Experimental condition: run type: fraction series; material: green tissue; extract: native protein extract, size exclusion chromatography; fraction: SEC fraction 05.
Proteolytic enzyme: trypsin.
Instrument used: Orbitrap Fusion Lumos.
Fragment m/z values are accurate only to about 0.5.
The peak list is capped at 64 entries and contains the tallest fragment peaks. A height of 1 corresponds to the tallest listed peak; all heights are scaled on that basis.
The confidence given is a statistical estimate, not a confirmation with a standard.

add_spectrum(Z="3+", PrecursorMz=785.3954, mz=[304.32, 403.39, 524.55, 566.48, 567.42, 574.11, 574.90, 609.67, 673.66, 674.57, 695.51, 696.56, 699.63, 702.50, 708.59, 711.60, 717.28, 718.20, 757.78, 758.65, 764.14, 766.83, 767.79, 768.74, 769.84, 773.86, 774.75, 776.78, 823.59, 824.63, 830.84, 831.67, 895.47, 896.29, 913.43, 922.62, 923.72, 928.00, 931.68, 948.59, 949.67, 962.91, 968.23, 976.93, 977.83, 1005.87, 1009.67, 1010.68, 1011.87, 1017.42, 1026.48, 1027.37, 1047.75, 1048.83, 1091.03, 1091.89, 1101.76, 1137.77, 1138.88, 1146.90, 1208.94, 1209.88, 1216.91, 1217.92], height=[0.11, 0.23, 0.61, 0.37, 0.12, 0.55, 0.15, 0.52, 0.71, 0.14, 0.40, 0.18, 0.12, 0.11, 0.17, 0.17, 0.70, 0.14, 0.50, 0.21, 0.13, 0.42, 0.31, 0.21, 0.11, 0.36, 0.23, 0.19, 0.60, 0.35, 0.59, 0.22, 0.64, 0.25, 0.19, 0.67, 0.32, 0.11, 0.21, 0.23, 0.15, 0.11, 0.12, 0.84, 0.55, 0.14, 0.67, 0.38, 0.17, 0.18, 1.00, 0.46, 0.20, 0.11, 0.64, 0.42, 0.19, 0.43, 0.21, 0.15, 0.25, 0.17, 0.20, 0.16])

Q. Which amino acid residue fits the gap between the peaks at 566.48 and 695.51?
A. The gap comes to 129.03. The residue that fits is glutamate (E), residue mass 129.04.

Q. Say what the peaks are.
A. 1026.48 = b18++; 976.93 = b17++; 673.66 = b12++; 717.28 = b13++; 922.62 = y7; 1009.67 = y8; 1091.03 = b19++; 524.55 = b9++; 823.59 = y6; 830.84 = b15++; 574.11 = b10++; 609.67 = b11++; 1137.77 = y9; 766.83 = b14++; 695.51 = y5; 1010.68 = y8 13C; 566.48 = y4; 824.63 = y6 13C; 923.72 = y7 13C; 948.59 = b8; 403.39 = y3; 1138.88 = y9 13C; 1047.75 = b9; 696.56 = y5 13C; 949.67 = b8 13C; 567.42 = y4 13C; 304.32 = y2; 1048.83 = b9 13C

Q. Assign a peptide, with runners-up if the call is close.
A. M[Oxidation]KDEPAFLVVAQSVQEYVER (prob. 0.99)

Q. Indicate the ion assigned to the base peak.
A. m/z 1026.48 is labelled b18++, which refers to the first 18 residues (MKDEPAFLVVAQSVQEYV), charge 2+.

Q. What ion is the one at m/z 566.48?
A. The identity of the m/z 566.48 peak is y4: the last 4 residues (YVER), charge 1+.